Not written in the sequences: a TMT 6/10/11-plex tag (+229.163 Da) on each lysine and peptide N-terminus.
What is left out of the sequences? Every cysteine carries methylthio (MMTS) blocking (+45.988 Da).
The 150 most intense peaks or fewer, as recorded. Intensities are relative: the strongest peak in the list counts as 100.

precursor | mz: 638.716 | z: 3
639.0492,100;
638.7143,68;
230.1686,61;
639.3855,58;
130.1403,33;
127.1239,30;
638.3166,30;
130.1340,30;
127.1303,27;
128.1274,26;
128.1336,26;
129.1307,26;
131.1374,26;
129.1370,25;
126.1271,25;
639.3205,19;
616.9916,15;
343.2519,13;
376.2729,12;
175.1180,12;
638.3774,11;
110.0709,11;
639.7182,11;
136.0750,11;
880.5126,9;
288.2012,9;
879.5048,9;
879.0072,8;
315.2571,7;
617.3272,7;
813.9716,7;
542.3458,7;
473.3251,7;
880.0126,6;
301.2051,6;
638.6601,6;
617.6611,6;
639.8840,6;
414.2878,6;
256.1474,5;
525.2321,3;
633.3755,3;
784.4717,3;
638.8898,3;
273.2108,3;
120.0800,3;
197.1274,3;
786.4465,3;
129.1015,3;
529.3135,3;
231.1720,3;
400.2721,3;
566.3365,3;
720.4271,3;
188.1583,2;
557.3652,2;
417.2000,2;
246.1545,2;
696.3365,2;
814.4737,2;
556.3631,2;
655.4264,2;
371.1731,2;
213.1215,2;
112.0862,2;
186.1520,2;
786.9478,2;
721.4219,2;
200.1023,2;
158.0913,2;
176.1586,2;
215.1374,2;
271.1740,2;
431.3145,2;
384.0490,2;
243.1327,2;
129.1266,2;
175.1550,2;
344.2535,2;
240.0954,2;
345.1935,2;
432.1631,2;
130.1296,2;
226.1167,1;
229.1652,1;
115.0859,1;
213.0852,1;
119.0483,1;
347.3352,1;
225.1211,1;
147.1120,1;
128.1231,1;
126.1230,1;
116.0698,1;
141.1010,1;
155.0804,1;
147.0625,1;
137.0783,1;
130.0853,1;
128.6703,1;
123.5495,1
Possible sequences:
  LAQLELENKELR 99%
Mods: only the fixed ones | Share of listed intensity explained: 71% | Backbone bonds with an ion: 7 of 11 | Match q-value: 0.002 | Measured neutral mass: 1913.126 Da
Identified fragments:
ion	m/z
y1 +R	175.1180
y2 +L	288.2012
y11^2	786.4465
b1 +L	343.2519
b2 +A	414.2878
b3 +Q	542.3458
b4 +L	655.4264
b5 +E	784.4717
b10^2	813.9716
y1-17	158.0913
y2-17	271.1740
a1	315.2571
prec^3	638.7143
imm R-17	112.0862
tag ion	230.1686
reporter ion	126.1230
reporter ion	126.1271
reporter ion	127.1239
reporter ion	127.1303
reporter ion	128.1231
reporter ion	128.1274
reporter ion	128.1336
reporter ion	129.1266
reporter ion	129.1307
reporter ion	129.1370
reporter ion	130.1296
reporter ion	130.1340
reporter ion	130.1403
reporter ion	131.1374
tag ion+i	231.1720
b1+i	344.2535
prec^3+i	639.0492
prec^3+2i	639.3855
prec^3+3i	639.7182
y11^2+i	786.9478
b10^2+i	814.4737

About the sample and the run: The study covers Mus musculus and Rattus norvegicus. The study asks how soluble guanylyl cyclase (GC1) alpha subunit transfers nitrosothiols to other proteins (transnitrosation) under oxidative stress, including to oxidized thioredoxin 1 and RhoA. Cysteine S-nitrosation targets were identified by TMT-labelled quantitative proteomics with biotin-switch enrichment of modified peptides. Proteolysis: trypsin. Measured on Q Exactive HF.